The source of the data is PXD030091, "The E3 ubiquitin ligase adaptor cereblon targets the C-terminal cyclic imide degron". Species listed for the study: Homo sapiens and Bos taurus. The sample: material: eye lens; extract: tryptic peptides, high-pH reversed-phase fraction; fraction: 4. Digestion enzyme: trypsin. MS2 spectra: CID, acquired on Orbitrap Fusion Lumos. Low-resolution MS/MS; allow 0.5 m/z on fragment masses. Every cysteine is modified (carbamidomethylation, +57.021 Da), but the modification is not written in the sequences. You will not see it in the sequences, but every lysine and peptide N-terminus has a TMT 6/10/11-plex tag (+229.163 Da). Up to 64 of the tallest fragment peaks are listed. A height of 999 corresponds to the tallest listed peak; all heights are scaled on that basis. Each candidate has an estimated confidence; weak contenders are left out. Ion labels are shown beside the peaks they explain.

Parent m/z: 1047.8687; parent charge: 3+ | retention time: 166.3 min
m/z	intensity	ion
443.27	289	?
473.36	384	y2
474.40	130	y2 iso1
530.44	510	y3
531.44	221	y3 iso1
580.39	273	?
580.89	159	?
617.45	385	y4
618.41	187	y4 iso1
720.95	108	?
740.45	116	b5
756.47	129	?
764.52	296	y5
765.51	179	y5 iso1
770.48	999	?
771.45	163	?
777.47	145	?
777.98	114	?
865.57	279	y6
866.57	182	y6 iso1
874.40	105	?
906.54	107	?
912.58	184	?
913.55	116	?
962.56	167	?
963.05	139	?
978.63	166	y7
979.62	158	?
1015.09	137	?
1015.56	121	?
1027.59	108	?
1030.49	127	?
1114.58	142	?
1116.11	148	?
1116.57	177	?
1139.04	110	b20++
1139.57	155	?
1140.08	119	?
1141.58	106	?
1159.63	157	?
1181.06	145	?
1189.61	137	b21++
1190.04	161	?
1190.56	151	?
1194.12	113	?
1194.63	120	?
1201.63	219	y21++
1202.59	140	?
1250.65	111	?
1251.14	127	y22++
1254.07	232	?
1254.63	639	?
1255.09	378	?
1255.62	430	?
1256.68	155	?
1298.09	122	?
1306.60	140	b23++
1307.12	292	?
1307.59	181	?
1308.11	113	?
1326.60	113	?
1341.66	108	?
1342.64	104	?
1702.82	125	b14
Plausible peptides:
* LPSNVDQ[Deamidated]SALSCSLSADGMLTFSGPK, probability 0.20
* LPSNVDQSALSCSLSADGMLTFSGPK picked at isotope +1, probability 0.15
* other, probability 0.65
Either deamidation, or the instrument picked a heavier isotope.